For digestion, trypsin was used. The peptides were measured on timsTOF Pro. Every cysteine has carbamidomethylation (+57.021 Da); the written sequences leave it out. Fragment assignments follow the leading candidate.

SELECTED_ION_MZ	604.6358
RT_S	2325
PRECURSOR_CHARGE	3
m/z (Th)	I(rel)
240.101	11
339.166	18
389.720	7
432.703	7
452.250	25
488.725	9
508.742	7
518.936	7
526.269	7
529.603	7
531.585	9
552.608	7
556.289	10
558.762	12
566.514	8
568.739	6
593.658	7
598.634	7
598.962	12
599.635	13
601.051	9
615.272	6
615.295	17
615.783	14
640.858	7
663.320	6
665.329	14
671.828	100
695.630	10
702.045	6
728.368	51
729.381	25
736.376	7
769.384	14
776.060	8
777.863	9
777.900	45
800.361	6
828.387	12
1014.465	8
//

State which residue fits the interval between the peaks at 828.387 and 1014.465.
That is a gap of 186.078, so it matches tryptophan (W) (residue mass 186.079).

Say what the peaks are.
240.101 b2-H2O | 339.166 b3-H2O | 452.250 b4-H2O | 518.936 y13+++ | 598.634 prec-H2O+++ | 598.962 prec-NH3+++ | 615.295 y10++ | 663.320 y11-NH3++ | 665.329 y6 | 671.828 y11++ | 728.368 y12++ | 769.384 y13-NH3++ | 777.900 y13++ | 828.387 y7 | 1014.465 y8

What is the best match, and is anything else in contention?
EQVILNTWYGGEM(ox)KK (confident, 99%)